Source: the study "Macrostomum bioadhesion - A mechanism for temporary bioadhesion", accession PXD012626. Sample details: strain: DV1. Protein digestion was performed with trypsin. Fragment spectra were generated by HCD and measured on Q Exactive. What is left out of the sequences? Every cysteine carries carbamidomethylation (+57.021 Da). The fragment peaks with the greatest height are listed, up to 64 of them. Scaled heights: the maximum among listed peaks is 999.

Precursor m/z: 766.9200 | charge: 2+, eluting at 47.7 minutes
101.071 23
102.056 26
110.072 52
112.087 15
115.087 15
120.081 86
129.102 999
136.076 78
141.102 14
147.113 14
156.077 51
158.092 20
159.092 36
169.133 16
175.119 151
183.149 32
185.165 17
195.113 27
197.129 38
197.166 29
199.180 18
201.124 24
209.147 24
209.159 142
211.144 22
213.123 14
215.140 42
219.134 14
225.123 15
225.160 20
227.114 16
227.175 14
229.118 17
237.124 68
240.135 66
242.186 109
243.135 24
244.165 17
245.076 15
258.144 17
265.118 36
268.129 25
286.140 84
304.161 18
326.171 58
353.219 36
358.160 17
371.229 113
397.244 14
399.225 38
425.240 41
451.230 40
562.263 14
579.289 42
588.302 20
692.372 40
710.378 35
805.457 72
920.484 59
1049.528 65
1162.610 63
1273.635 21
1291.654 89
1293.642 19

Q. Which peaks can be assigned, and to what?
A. 175.119 = y1, 304.161 = y2, 451.230 = y3, 579.289 = y4, 692.372 = y5, 805.457 = y6, 920.484 = y7, 1049.528 = y8, 1162.610 = y9, 1291.654 = y10, 710.378 = y11 2+, 242.186 = b2, 371.229 = b3, 158.092 = y1-NH3, 562.263 = y4-NH3, 1273.635 = y10-H2O, 225.160 = b2-NH3, 353.219 = b3-H2O, 358.160 = internal LED, 101.071 = immonium Q, 102.056 = immonium E, 112.087 = immonium R-NH3, 120.081 = immonium F

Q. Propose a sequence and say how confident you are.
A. IKELEDLLQFER, probability 99%